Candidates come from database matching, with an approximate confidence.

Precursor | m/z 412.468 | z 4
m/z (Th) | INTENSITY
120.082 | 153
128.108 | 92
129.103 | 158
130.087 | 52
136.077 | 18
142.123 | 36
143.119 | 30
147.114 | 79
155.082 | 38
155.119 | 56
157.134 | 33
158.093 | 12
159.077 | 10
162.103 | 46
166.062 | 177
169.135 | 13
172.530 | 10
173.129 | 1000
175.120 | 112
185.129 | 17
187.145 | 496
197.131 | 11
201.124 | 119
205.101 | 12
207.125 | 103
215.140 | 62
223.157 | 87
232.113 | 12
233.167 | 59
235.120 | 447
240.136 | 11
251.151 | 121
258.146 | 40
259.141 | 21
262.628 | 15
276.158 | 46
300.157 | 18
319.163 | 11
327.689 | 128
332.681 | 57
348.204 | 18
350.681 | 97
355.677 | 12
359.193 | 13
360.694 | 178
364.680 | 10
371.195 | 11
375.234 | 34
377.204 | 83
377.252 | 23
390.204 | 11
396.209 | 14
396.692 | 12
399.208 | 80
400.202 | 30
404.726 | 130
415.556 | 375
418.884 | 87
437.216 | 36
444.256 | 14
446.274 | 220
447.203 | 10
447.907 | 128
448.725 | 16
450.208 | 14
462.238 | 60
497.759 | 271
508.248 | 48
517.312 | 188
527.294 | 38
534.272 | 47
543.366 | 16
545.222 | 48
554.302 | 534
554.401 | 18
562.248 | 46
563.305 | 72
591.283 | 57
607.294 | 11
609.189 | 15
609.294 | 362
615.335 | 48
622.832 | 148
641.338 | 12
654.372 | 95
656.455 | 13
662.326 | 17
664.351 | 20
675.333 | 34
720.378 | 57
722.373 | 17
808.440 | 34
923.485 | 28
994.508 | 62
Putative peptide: (cam)-TVPHLADAMHAAVTR
Certainty: 0.30
Other possibilities: TVPH(cam)LADAMHAAVTR (prob. 0.10)
The fragments leave the site open.
Fragment ions, taking the likeliest candidate: 175.120 (y1), 375.234 (y3), 446.274 (y4), 517.312 (y5), 654.372 (y6), 327.689 (y6 2+), 159.077 (b1), 258.146 (b2), 396.209 (b7 2+), 158.093 (y1-NH3), 259.141 (y2-NH3), 240.136 (b2-H2O)

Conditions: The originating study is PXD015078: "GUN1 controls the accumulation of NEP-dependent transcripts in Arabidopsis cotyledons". organism=Arabidopsis thaliana. Experimental condition: strain: Col-0; genotype: wild type; material: seedlings (cotyledons); treatment: lincomycin; time: 6 days after sowing; extract: soluble protein fraction. Enzyme used for proteolysis: trypsin. Recorded on Q Exactive.